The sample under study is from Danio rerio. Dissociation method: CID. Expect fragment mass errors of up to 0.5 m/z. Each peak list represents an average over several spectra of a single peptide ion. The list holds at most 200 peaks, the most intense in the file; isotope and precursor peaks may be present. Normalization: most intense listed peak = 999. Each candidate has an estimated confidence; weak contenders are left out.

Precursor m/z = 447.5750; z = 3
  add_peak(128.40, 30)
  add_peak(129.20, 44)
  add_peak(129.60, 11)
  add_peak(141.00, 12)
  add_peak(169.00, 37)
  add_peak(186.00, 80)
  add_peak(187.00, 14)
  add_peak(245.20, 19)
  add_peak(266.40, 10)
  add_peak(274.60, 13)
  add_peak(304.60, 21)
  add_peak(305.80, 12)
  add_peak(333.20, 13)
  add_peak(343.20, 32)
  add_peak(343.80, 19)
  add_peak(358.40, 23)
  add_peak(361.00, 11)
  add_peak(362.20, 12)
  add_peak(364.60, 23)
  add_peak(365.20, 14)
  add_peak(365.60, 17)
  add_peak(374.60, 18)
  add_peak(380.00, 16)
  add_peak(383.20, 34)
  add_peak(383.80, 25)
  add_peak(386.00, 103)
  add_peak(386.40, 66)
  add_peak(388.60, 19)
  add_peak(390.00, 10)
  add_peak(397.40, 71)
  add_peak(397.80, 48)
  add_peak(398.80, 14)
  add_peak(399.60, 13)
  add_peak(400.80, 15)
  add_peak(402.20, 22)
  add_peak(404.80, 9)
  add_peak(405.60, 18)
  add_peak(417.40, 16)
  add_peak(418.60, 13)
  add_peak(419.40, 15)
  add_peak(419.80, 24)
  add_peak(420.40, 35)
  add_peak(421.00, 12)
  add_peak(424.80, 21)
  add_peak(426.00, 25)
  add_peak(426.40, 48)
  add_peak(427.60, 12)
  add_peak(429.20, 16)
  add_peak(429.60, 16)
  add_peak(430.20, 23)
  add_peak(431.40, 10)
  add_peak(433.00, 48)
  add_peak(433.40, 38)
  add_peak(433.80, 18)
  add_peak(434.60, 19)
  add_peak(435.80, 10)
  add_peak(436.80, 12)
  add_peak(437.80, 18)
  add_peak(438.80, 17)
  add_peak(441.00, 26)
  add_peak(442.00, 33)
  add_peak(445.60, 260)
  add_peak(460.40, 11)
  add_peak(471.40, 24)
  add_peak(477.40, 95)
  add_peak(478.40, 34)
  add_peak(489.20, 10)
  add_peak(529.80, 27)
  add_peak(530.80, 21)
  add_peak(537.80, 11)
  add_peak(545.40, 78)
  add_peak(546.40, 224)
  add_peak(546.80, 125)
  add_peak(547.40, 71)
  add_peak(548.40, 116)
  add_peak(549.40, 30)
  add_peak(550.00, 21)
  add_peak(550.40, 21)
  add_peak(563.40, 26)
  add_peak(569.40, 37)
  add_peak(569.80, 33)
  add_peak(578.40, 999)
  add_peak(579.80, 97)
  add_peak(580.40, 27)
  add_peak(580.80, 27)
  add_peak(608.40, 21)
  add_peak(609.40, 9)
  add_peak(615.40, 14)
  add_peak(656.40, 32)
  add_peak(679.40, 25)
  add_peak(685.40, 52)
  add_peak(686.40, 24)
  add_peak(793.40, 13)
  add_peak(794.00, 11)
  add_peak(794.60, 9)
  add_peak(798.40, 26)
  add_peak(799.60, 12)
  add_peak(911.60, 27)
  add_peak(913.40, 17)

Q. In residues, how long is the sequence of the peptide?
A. 13 residues long.

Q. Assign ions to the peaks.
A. 420.40 y4; 477.40 y5 +G; 548.40 y6 +A; 685.40 y7 +H; 798.40 y8 +I; 911.60 y9 +I; 578.40 y11^2 +PM(ox); 386.00 y11^3; 186.00 b2 +GK; 430.20 b4 +PM(ox); 656.40 b6 +II; 397.40 b7^2 +H; 433.00 b8^2 +A; 478.40 y5 M+1; 549.40 y6 M+1; 686.40 y7 M+1; 799.60 y8 M+1

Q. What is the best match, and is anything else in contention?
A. GKPM(ox)IIHAGGTSR
Conf.: 0.99